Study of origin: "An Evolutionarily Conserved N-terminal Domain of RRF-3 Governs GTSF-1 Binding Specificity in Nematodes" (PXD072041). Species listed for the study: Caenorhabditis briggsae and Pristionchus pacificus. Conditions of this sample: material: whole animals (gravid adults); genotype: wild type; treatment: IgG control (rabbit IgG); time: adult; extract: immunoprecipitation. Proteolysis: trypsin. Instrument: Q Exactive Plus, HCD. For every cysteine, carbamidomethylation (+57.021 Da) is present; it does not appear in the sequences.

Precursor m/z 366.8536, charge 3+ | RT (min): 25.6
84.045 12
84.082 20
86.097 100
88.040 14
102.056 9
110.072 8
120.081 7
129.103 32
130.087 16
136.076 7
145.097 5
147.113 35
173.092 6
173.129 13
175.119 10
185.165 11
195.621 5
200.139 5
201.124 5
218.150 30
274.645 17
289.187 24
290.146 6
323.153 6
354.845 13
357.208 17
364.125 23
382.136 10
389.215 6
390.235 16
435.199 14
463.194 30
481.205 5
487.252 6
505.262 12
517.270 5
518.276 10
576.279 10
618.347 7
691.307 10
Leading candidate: EDHVLDTAAK
Assignment confidence: 0.99
PTMs: none | Precursor error: +3.3 ppm | Matched intensity: 76% | Backbone bonds with an ion: 7 of 9 | Observed mass: 1097.539 Da | Residues the ladder does not order: E1-H3
Peak labels: 84.045 -> imm E-H2O | 84.082 -> imm K-NH3 | 86.097 -> imm L/I | 88.040 -> imm D | 102.056 -> a1 | 110.072 -> imm H | 129.103 -> y1-H2O | 130.087 -> y1-NH3 | 145.097 -> y3²⁺ | 147.113 -> y1 | 173.092 -> internal TA | 195.621 -> y4²⁺ | 200.139 -> y2-H2O | 201.124 -> y2-NH3 | 218.150 -> y2 | 289.187 -> y3 | 364.125 -> b3-H2O | 382.136 -> b3 | 390.235 -> y4 | 463.194 -> b4-H2O | 481.205 -> b4 | 487.252 -> y5-H2O | 505.262 -> y5 | 576.279 -> b5-H2O | 618.347 -> y6 | 691.307 -> b6-H2O